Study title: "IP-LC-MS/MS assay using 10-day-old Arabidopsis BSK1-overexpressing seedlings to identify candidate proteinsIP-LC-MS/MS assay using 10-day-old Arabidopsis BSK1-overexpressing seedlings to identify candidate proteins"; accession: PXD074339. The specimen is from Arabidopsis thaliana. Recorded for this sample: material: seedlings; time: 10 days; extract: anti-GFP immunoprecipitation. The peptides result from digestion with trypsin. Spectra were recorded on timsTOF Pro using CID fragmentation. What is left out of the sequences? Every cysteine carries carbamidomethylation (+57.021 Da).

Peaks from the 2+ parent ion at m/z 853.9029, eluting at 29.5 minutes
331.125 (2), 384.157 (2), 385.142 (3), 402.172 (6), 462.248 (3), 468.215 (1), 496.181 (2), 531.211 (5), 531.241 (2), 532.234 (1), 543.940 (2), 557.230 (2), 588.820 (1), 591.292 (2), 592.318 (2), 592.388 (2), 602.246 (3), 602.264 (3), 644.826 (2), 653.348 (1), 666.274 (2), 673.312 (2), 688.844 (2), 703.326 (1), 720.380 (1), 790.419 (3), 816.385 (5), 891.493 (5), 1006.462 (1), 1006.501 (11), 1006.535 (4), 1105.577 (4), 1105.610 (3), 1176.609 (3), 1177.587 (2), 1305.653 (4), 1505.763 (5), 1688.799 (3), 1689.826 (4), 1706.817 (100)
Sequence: SNEAEAVDTAKEWTR
Reliability: firm, 99%
Modifications: none
Calculated monoisotopic mass: 1705.7907 Da
Precursor error: +0.3 ppm
Explained intensity: 69%
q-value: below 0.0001
Protein: Ubiquitin-conjugating enzyme E2 35 (UBC35, Q94A97)
Protein positions: 133-147
Organism: Arabidopsis thaliana
Residues whose order the peaks leave open: S1-E3, D8-T9, A10-K11, W13-R15
Matched peaks: 1706.817: p, 1006.501: y8, 531.211: b5, 1305.653: y11, 1105.577: y9, 385.142: b4-NH3, 462.248: y3, 790.419: y6, 1176.609: y10, 602.246: b6, 384.157: b4-H2O, 688.844: y12²⁺, 331.125: b3, 591.292: y4